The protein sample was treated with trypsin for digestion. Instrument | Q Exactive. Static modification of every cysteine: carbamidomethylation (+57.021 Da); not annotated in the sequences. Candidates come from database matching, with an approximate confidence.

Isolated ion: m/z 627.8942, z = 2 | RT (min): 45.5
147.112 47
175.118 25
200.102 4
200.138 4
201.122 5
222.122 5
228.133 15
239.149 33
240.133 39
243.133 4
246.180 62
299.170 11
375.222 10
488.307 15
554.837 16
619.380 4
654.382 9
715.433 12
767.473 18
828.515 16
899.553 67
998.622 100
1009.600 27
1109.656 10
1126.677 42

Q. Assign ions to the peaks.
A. 147.112 [y1]; 200.138 [internal-QV-CO]; 228.133 [internal-QV]; 239.149 [b2-H2O]; 240.133 [b2-NH3]; 243.133 [internal-LE]; 246.180 [y2]; 299.170 [internal-QVA]; 375.222 [y3]; 488.307 [y4]; 554.837 [b10++]; 619.380 [prec-NH3++]; 715.433 [y6]; 767.473 [b7]; 828.515 [y7]; 899.553 [y8]; 998.622 [y9]; 1009.600 [b9]; 1109.656 [y10-NH3]; 1126.677 [y10]

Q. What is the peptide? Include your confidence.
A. KQVALNILEVK
Est. probability: 0.99
Alternative assignments: none found

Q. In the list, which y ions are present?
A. y1, y2, y3, y4, y6, y7, y8, y9 and y10.

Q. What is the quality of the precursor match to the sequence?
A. The theoretical m/z is 627.8926, which gives an error of +2.5 ppm.